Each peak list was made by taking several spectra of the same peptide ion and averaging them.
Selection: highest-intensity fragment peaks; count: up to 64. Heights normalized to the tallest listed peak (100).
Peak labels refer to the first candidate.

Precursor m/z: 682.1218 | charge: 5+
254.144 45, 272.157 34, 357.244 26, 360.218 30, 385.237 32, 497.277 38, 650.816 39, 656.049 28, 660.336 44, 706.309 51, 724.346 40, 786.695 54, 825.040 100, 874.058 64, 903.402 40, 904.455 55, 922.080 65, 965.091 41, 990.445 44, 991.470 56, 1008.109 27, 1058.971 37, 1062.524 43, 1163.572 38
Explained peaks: 360.218 is y3 | 497.277 is y4 | 660.336 is y5 | 904.455 is y7 | 991.470 is y8 | 1062.524 is y9 | 1163.572 is y10 | 650.816 is y11^2 | 724.346 is y12^2 | 990.445 is y17^2 | 1058.971 is y18^2 | 706.309 is y18^3 | 786.695 is y21^3 | 825.040 is y22^3 | 874.058 is y23^3 | 922.080 is y25^3 | 965.091 is y26^3 | 1008.109 is y27^3 | 272.157 is b3 | 385.237 is b4 | 254.144 is b3-H2O | 357.244 is a4
Best match: ASLLEEGSFDAAVHGC(+57.02)DTVFHTASPFYHNVK (prob. 0.99)
Modifications: carbamidomethylation on C16
Formula: C152H220N40O48S
Calculated mass: 3405.5724 Da
Share of listed intensity explained: 94%
Bond coverage: 18 of 30
Order taken from the database: A1-L3, G7-S8, A11-V13, G15-V19, P25-F26, N29-K31

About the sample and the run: Sample species: Zea mays. Fragmentation | CID.